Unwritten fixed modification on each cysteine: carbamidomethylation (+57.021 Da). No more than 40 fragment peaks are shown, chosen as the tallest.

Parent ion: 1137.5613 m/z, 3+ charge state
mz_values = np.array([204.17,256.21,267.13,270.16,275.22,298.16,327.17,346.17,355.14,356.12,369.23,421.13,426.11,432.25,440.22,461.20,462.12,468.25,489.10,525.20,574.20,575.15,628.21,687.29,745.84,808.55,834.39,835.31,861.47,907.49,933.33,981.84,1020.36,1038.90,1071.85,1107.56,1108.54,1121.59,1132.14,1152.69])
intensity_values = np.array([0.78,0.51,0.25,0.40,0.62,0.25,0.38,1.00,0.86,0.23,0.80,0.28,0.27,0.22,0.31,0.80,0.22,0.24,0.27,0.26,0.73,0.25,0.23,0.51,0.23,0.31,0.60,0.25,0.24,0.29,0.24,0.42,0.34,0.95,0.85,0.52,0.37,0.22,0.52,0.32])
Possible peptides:
- VVVGLGWDTNKYDGGHDFDLDSSVFLLDAAGK, firm, 99%
Modified residues: none | Calculated monoisotopic mass: 3409.6467 Da | Error: +4.5 ppm | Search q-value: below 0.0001 | From protein: General stress protein 16U (yceD, P80875) | Residues: 23-54 | Organism: Bacillus subtilis | Measured neutral mass: 3409.662 Da | Stretches of unproven order: W7-K11, Y12-D17, F18-D19, L20-D21, S23-V24, G31-K32
Fragment matches: 346.17 (y4) | 1038.90 (b19(2+)) | 355.14 (b4) | 1071.85 (y30(3+)) | 461.20 (y5) | 204.17 (y2) | 574.20 (y6) | 275.22 (y3) | 834.39 (y8) | 1107.56 (y11) | 687.29 (y7) | 270.16 (a3) | 1108.54 (y11 M+1) | 1020.36 (y10) | 1152.69 (b21(2+)) | 907.49 (b17(2+)) | 525.20 (b6) | 575.15 (y6 M+1) | 835.31 (y8 M+1) | 298.16 (b3) | 468.25 (b5) | 356.12 (b4 M+1) | 1121.59 (y21(2+)) | 462.12 (y5 M+1)

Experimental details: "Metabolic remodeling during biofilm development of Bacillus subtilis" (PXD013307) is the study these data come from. The material is from Bacillus subtilis subsp. subtilis NCIB 3610 = ATCC 6051 = DSM 10. Conditions of this sample: strain: NCIB 3610; material: pellicle biofilm cells; time: 28 h. Digestion was done with trypsin. Method used for fragmentation: HCD. Expect fragment mass errors of up to 0.5 m/z.